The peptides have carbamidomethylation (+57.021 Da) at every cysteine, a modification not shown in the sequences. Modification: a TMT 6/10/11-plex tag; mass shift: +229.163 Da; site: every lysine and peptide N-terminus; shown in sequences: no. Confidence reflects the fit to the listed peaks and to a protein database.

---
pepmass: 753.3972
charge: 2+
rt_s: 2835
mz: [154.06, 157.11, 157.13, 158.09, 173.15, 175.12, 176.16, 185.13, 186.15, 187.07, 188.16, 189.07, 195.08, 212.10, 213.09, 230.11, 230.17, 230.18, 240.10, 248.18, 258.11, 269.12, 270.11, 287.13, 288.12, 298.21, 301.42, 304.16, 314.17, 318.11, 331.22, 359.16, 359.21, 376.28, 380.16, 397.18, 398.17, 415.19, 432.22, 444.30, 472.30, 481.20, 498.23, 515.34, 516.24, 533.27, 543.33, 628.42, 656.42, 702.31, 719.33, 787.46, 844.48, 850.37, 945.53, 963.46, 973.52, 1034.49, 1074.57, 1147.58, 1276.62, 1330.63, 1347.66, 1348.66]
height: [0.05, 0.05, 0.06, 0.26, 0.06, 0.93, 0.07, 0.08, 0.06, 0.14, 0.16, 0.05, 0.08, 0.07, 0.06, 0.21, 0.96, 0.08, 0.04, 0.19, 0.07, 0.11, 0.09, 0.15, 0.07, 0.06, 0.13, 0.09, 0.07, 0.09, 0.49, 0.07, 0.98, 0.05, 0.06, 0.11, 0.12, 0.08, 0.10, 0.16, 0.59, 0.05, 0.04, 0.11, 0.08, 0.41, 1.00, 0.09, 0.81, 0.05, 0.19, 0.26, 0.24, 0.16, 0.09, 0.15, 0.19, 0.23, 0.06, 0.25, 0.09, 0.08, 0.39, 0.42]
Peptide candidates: {"ELALMGETQER": "99%"}
PTMs: only the fixed ones
Formula: C60[13C]4H109N16[15N]O22S
Error: +2.7 ppm
Explained intensity: 80%
Bonds covered: 10 of 10
Protein match: PH and SEC7 domain-containing protein 1 (Psd, Q5DTT2)
Residues: 615-625
Species: Mus musculus
Neutral mass: 1504.780 Da
Stretches of unproven order: none
Labelled peaks: 157.11 -> y1-H2O | 157.13 -> internal-LA-CO | 158.09 -> y1-NH3 | 175.12 -> y1 | 185.13 -> internal-LA | 187.07 -> internal-GE | 189.07 -> internal-MG | 212.10 -> internal-TQ-H2O | 230.11 -> internal-TQ | 230.17 -> cleaved tag | 240.10 -> internal-QE-H2O | 258.11 -> internal-QE | 270.11 -> internal-GET-H2O | 287.13 -> y2-NH3 | 288.12 -> internal-GET | 298.21 -> internal-LAL | 304.16 -> y2 | 318.11 -> internal-MGE | 331.22 -> a1 | 359.16 -> internal-ETQ | 359.21 -> b1 | 415.19 -> y3-NH3 | 432.22 -> y3 | 444.30 -> a2 | 472.30 -> b2 | 515.34 -> a3 | 516.24 -> y4-NH3 | 533.27 -> y4 | 543.33 -> b3 | 628.42 -> a4 | 656.42 -> b4 | 702.31 -> y6-NH3 | 719.33 -> y6 | 787.46 -> b5 | 844.48 -> b6 | 850.37 -> y7 | 945.53 -> a7 | 963.46 -> y8 | 973.52 -> b7 | 1034.49 -> y9 | 1074.57 -> b8 | 1147.58 -> y10

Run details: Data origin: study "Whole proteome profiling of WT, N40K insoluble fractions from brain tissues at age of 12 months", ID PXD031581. Material from Mus musculus was analysed. Sample conditions: run type: fraction series; material: hippocampus; time: 12 months of age; extract: RIPA-insoluble fraction (8 M urea, 2% SDS); tmt mix: wild type and N40K transgenic; fraction: 35. Protease for the digest: trypsin. The peptide ions were fragmented by HCD; the mass spectrometer was Q Exactive HF.